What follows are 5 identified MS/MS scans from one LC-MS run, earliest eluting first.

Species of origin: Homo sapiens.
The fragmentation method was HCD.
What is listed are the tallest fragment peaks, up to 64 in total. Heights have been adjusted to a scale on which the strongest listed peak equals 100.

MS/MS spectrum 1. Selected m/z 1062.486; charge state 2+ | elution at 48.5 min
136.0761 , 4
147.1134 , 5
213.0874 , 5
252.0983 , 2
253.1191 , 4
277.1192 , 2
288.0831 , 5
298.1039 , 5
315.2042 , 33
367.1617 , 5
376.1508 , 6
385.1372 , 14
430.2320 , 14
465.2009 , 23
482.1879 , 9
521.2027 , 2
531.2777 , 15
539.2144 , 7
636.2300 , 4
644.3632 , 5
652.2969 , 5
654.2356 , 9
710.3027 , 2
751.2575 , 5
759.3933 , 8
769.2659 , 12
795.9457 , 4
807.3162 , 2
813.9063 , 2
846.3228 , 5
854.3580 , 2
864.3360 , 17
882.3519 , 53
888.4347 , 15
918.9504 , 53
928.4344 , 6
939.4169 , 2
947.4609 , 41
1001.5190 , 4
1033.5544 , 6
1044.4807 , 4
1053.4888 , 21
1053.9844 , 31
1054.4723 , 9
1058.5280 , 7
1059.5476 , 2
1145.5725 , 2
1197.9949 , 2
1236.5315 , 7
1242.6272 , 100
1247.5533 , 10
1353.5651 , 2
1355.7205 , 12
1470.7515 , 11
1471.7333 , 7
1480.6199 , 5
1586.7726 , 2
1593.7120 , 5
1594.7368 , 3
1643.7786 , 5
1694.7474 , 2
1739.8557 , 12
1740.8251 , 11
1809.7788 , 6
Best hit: DDGPPGDDLPSGIEDITDPAK
Match probability: 99%
Bonds covered: 18 of 20 | Source protein: Pre-mRNA-processing factor 39 (PRPF39, Q86UA1) | Protein positions: 281-301
Fragment matches:
136.0761 , 4 (?)
147.1134 , 5 (y(1))
213.0874 , 5 (int. DP)
252.0983 , 2 (?)
253.1191 , 4 (?)
277.1192 , 2 (?)
288.0831 , 5 (b(3))
298.1039 , 5 (?)
315.2042 , 33 (y(3))
367.1617 , 5 (int. DGPP)
376.1508 , 6 (?)
385.1372 , 14 (b(4))
430.2320 , 14 (y(4))
465.2009 , 23 (?)
482.1879 , 9 (b(5))
521.2027 , 2 (b(6)-18)
531.2777 , 15 (y(5))
539.2144 , 7 (b(6))
636.2300 , 4 (b(7)-18)
644.3632 , 5 (y(6))
652.2969 , 5 (?)
654.2356 , 9 (b(7))
710.3027 , 2 (?)
751.2575 , 5 (b(8)-18)
759.3933 , 8 (y(7))
769.2659 , 12 (b(8))
795.9457 , 4 (?)
807.3162 , 2 (?)
813.9063 , 2 (?)
846.3228 , 5 (?)
854.3580 , 2 (a(9))
864.3360 , 17 (b(9)-18)
882.3519 , 53 (b(9))
888.4347 , 15 (y(8))
918.9504 , 53 (y(18)^2)
928.4344 , 6 (?)
939.4169 , 2 (?)
947.4609 , 41 (y(19)^2)
1001.5190 , 4 (y(9))
1033.5544 , 6 (?)
1044.4807 , 4 (?)
1053.4888 , 21 (parent-18^2)
1053.9844 , 31 (parent-17^2)
1054.4723 , 9 (?)
1058.5280 , 7 (y(10))
1059.5476 , 2 (?)
1145.5725 , 2 (y(11))
1197.9949 , 2 (?)
1236.5315 , 7 (b(13))
1242.6272 , 100 (y(12))
1247.5533 , 10 (?)
1353.5651 , 2 (?)
1355.7205 , 12 (y(13))
1470.7515 , 11 (y(14))
1471.7333 , 7 (?)
1480.6199 , 5 (b(15))
1586.7726 , 2 (?)
1593.7120 , 5 (b(16))
1594.7368 , 3 (?)
1643.7786 , 5 (?)
1694.7474 , 2 (b(17))
1739.8557 , 12 (y(17))
1740.8251 , 11 (?)
1809.7788 , 6 (b(18))

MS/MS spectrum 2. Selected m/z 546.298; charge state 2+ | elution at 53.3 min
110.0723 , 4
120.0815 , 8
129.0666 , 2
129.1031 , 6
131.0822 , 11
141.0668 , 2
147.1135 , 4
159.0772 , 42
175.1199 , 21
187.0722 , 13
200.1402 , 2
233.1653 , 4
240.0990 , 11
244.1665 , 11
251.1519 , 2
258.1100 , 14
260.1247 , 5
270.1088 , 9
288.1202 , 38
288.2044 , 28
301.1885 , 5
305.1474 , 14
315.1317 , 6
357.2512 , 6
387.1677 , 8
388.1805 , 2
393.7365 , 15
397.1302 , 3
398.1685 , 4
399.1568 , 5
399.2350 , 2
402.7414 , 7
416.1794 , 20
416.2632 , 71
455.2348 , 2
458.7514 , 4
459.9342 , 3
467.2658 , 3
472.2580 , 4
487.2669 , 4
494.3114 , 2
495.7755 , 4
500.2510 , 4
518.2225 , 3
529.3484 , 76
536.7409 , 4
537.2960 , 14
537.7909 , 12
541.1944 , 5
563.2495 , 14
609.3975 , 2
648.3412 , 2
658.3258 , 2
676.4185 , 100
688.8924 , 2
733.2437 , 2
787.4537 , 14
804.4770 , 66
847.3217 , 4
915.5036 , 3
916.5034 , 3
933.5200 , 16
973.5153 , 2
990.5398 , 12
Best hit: TGEQFIQLR
Match probability: 99%
Bonds covered: 8 of 8 | Source protein: Pre-mRNA-processing factor 39 (PRPF39, Q86UA1) | Protein positions: 261-269
Fragment matches:
110.0723 , 4 (?)
120.0815 , 8 (Imm-F)
129.0666 , 2 (?)
129.1031 , 6 (?)
131.0822 , 11 (a(2))
141.0668 , 2 (b(2)-18)
147.1135 , 4 (?)
159.0772 , 42 (b(2))
175.1199 , 21 (y(1))
187.0722 , 13 (int. GE)
200.1402 , 2 (?)
233.1653 , 4 (?)
240.0990 , 11 (int. EQ-18)
244.1665 , 11 (?)
251.1519 , 2 (?)
258.1100 , 14 (int. EQ)
260.1247 , 5 (a(3))
270.1088 , 9 (b(3)-18)
288.1202 , 38 (b(3))
288.2044 , 28 (y(2))
301.1885 , 5 (?)
305.1474 , 14 (?)
315.1317 , 6 (int. GEQ)
357.2512 , 6 (?)
387.1677 , 8 (?)
388.1805 , 2 (?)
393.7365 , 15 (?)
397.1302 , 3 (?)
398.1685 , 4 (b(4)-18)
399.1568 , 5 (b(4)-17)
399.2350 , 2 (y(3)-17)
402.7414 , 7 (y(6)^2)
416.1794 , 20 (b(4))
416.2632 , 71 (y(3))
455.2348 , 2 (?)
458.7514 , 4 (y(7)-17^2)
459.9342 , 3 (?)
467.2658 , 3 (y(7)^2)
472.2580 , 4 (?)
487.2669 , 4 (?)
494.3114 , 2 (?)
495.7755 , 4 (y(8)^2)
500.2510 , 4 (?)
518.2225 , 3 (?)
529.3484 , 76 (y(4))
536.7409 , 4 (?)
537.2960 , 14 (parent-18^2)
537.7909 , 12 (parent-17^2)
541.1944 , 5 (?)
563.2495 , 14 (b(5))
609.3975 , 2 (?)
648.3412 , 2 (?)
658.3258 , 2 (b(6)-18)
676.4185 , 100 (y(5))
688.8924 , 2 (?)
733.2437 , 2 (?)
787.4537 , 14 (y(6)-17)
804.4770 , 66 (y(6))
847.3217 , 4 (?)
915.5036 , 3 (y(7)-18)
916.5034 , 3 (y(7)-18+i)
933.5200 , 16 (y(7))
973.5153 , 2 (y(8)-17)
990.5398 , 12 (y(8))

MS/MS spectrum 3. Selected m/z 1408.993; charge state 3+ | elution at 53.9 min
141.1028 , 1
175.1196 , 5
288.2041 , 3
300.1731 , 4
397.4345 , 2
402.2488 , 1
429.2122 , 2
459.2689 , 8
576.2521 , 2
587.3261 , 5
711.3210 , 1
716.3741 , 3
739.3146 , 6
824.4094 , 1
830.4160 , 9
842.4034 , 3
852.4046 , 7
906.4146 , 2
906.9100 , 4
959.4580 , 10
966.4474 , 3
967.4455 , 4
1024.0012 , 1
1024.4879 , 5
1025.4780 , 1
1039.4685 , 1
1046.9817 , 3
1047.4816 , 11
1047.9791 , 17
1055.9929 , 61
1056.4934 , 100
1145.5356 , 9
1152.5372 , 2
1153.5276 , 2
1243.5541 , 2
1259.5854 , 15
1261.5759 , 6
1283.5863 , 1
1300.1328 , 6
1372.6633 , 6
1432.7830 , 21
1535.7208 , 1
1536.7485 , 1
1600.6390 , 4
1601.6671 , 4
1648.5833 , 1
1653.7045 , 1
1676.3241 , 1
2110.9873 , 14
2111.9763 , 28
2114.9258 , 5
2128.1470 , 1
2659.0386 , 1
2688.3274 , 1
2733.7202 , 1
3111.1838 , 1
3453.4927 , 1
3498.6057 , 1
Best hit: [Carbamyl]-RGTFEHAVLAAGTDFRSDRLWEMYINWENEQGNLR
Match probability: 90%
Bonds covered: 14 of 34 | Source protein: Pre-mRNA-processing factor 39 (PRPF39, Q86UA1) | Protein positions: 189-223
Fragment matches:
141.1028 , 1 (?)
175.1196 , 5 (y(1))
288.2041 , 3 (y(2))
300.1731 , 4 (?)
397.4345 , 2 (?)
402.2488 , 1 (y(3))
429.2122 , 2 (int. LWE)
459.2689 , 8 (y(4))
576.2521 , 2 (?)
587.3261 , 5 (y(5))
711.3210 , 1 (?)
716.3741 , 3 (y(6))
739.3146 , 6 (?)
824.4094 , 1 (?)
830.4160 , 9 (y(7))
842.4034 , 3 (b(7))
852.4046 , 7 (?)
906.4146 , 2 (?)
906.9100 , 4 (?)
959.4580 , 10 (y(8))
966.4474 , 3 (?)
967.4455 , 4 (?)
1024.0012 , 1 (?)
1024.4879 , 5 (?)
1025.4780 , 1 (?)
1039.4685 , 1 (y(16)-17^2)
1046.9817 , 3 (?)
1047.4816 , 11 (?)
1047.9791 , 17 (y(16)^2)
1055.9929 , 61 (?)
1056.4934 , 100 (?)
1145.5356 , 9 (y(9))
1152.5372 , 2 (?)
1153.5276 , 2 (?)
1243.5541 , 2 (?)
1259.5854 , 15 (y(10))
1261.5759 , 6 (?)
1283.5863 , 1 (?)
1300.1328 , 6 (?)
1372.6633 , 6 (y(11))
1432.7830 , 21 (?)
1535.7208 , 1 (y(12))
1536.7485 , 1 (?)
1600.6390 , 4 (?)
1601.6671 , 4 (?)
1648.5833 , 1 (?)
1653.7045 , 1 (?)
1676.3241 , 1 (?)
2110.9873 , 14 (?)
2111.9763 , 28 (?)
2114.9258 , 5 (?)
2128.1470 , 1 (?)
2659.0386 , 1 (?)
2688.3274 , 1 (?)
2733.7202 , 1 (?)
3111.1838 , 1 (?)
3453.4927 , 1 (?)
3498.6057 , 1 (?)

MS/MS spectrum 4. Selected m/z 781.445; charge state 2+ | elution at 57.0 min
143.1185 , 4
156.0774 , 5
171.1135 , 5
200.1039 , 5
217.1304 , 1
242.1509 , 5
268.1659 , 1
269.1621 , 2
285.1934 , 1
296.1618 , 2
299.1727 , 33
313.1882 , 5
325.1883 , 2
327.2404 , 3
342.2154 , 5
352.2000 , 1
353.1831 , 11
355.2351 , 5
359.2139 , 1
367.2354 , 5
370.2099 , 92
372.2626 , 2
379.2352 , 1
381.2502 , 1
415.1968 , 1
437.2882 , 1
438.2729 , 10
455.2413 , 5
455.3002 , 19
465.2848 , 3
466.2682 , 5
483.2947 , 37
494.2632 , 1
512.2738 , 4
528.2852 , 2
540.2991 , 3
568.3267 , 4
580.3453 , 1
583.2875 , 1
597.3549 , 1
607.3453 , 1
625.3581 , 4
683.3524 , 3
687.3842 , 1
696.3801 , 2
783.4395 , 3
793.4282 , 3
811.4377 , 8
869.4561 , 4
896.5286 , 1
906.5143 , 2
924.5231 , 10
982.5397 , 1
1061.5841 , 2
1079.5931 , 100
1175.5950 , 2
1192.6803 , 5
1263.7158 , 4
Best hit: GLQAIPLSVDLWIH
Match probability: 99%
Bonds covered: 11 of 13 | Source protein: Pre-mRNA-processing factor 39 (PRPF39, Q86UA1) | Protein positions: 155-168
Fragment matches:
143.1185 , 4 (a(2))
156.0774 , 5 (y(1))
171.1135 , 5 (b(2))
200.1039 , 5 (int. QA)
217.1304 , 1 (?)
242.1509 , 5 (int. LQ)
268.1659 , 1 (?)
269.1621 , 2 (y(2))
285.1934 , 1 (?)
296.1618 , 2 (?)
299.1727 , 33 (b(3))
313.1882 , 5 (int. LQA)
325.1883 , 2 (?)
327.2404 , 3 (?)
342.2154 , 5 (a(4))
352.2000 , 1 (b(4)-18)
353.1831 , 11 (b(4)-17)
355.2351 , 5 (?)
359.2139 , 1 (?)
367.2354 , 5 (?)
370.2099 , 92 (b(4))
372.2626 , 2 (?)
379.2352 , 1 (?)
381.2502 , 1 (?)
415.1968 , 1 (int. DLW)
437.2882 , 1 (?)
438.2729 , 10 (?)
455.2413 , 5 (y(3))
455.3002 , 19 (a(5))
465.2848 , 3 (b(5)-18)
466.2682 , 5 (b(5)-17)
483.2947 , 37 (b(5))
494.2632 , 1 (?)
512.2738 , 4 (int. PLSVD)
528.2852 , 2 (int. DLWI)
540.2991 , 3 (y(9)^2)
568.3267 , 4 (y(4))
580.3453 , 1 (b(6))
583.2875 , 1 (?)
597.3549 , 1 (?)
607.3453 , 1 (?)
625.3581 , 4 (int. PLSVDL)
683.3524 , 3 (y(5))
687.3842 , 1 (y(12)-18^2)
696.3801 , 2 (?)
783.4395 , 3 (?)
793.4282 , 3 (?)
811.4377 , 8 (?)
869.4561 , 4 (y(7))
896.5286 , 1 (?)
906.5143 , 2 (?)
924.5231 , 10 (?)
982.5397 , 1 (y(8))
1061.5841 , 2 (y(9)-18)
1079.5931 , 100 (y(9))
1175.5950 , 2 (?)
1192.6803 , 5 (y(10))
1263.7158 , 4 (y(11))

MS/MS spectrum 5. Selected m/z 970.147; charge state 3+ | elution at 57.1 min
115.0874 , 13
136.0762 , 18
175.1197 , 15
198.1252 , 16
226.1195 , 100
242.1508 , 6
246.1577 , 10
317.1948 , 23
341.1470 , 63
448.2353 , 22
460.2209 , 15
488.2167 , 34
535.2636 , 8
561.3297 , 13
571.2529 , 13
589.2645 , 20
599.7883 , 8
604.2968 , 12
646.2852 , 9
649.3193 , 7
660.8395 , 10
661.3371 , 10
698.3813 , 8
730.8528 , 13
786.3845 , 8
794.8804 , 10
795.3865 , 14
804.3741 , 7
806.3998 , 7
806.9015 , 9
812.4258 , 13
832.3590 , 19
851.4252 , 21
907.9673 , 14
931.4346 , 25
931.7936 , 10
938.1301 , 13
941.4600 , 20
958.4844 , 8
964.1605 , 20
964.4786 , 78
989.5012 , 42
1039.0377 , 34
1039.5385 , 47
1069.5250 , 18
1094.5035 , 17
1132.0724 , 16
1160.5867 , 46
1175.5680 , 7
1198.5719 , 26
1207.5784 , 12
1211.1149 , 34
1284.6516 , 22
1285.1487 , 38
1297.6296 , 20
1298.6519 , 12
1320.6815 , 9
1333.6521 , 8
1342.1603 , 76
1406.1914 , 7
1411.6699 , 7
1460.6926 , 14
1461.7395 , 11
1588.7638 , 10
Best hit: PQDFTGWVYLLQYVEQENHLMAAR
Match probability: 99%
Bonds covered: 22 of 23 | Source protein: Pre-mRNA-processing factor 39 (PRPF39, Q86UA1) | Protein positions: 92-115
Fragment matches:
115.0874 , 13 (?)
136.0762 , 18 (Imm-Y)
175.1197 , 15 (y(1))
198.1252 , 16 (a(2))
226.1195 , 100 (b(2))
242.1508 , 6 (int. LQ)
246.1577 , 10 (y(2))
317.1948 , 23 (y(3))
341.1470 , 63 (b(3))
448.2353 , 22 (y(4))
460.2209 , 15 (a(4))
488.2167 , 34 (b(4))
535.2636 , 8 (y(9)^2)
561.3297 , 13 (?)
571.2529 , 13 (b(5)-18)
589.2645 , 20 (b(5))
599.7883 , 8 (y(10)^2)
604.2968 , 12 (?)
646.2852 , 9 (b(6))
649.3193 , 7 (y(11)^2)
660.8395 , 10 (?)
661.3371 , 10 (?)
698.3813 , 8 (y(6))
730.8528 , 13 (y(12)^2)
786.3845 , 8 (?)
794.8804 , 10 (y(13)^2)
795.3865 , 14 (y(7)-17)
804.3741 , 7 (a(7))
806.3998 , 7 (?)
806.9015 , 9 (?)
812.4258 , 13 (y(7))
832.3590 , 19 (b(7))
851.4252 , 21 (y(14)^2)
907.9673 , 14 (y(15)^2)
931.4346 , 25 (b(8))
931.7936 , 10 (?)
938.1301 , 13 (?)
941.4600 , 20 (y(8))
958.4844 , 8 (?)
964.1605 , 20 (?)
964.4786 , 78 (parent-17^3)
989.5012 , 42 (y(16)^2)
1039.0377 , 34 (y(17)^2)
1039.5385 , 47 (y(17)^2+i)
1069.5250 , 18 (y(9))
1094.5035 , 17 (b(9))
1132.0724 , 16 (y(18)^2)
1160.5867 , 46 (y(19)^2)
1175.5680 , 7 (?)
1198.5719 , 26 (y(10))
1207.5784 , 12 (b(10))
1211.1149 , 34 (y(20)^2)
1284.6516 , 22 (y(21)^2)
1285.1487 , 38 (y(21)^2+i)
1297.6296 , 20 (y(11))
1298.6519 , 12 (?)
1320.6815 , 9 (b(11))
1333.6521 , 8 (y(22)-17^2)
1342.1603 , 76 (y(22)^2)
1406.1914 , 7 (y(23)^2)
1411.6699 , 7 (?)
1460.6926 , 14 (y(12))
1461.7395 , 11 (?)
1588.7638 , 10 (y(13))